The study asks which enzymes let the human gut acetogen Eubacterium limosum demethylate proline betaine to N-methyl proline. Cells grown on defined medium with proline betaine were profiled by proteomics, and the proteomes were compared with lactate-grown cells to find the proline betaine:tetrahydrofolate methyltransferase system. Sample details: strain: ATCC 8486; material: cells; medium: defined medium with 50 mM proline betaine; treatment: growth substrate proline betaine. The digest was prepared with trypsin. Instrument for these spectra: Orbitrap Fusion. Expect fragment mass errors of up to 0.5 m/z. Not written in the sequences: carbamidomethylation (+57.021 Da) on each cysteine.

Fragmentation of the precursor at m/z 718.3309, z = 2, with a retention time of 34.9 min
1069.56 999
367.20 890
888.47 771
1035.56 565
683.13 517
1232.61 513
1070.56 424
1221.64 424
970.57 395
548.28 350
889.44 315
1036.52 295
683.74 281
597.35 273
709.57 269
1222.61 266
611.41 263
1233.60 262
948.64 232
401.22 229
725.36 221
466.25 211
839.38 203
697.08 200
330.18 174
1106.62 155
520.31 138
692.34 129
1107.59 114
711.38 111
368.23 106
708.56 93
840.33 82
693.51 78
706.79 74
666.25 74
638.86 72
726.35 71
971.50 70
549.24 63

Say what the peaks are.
{"y(3) +YGK": 367.20, "y(4) +V": 466.25, "y(5) +M": 597.35, "y(6) +Q": 725.36, "y(7) +Y": 888.47, "y(8) +F": 1035.56, "y(9) +A": 1106.62, "y(10) +D": 1221.64, "y(10)(2+)": 611.41, "b(3) +DVD": 330.18, "b(4) +A": 401.22, "b(5) +F": 548.28, "b(6) +Y": 711.38, "b(7) +Q": 839.38, "b(8) +M": 970.57, "b(9) +V": 1069.56, "b(10) +Y": 1232.61, "a(5)": 520.31, "p-H2O(2+)": 709.57, "y(3)+i": 368.23, "b(5)+i": 549.24, "y(6)+i": 726.35, "b(7)+i": 840.33, "y(7)+i": 889.44, "b(8)+i": 971.50, "y(8)+i": 1036.52, "b(9)+i": 1070.56, "y(9)+i": 1107.59, "y(10)+i": 1222.61, "b(10)+i": 1233.60}

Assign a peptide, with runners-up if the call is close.
1) DVDAFYQMVYGK (0.99)

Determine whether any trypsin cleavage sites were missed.
Zero.

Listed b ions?
b3, b4, b5, b6, b7, b8, b9 and b10.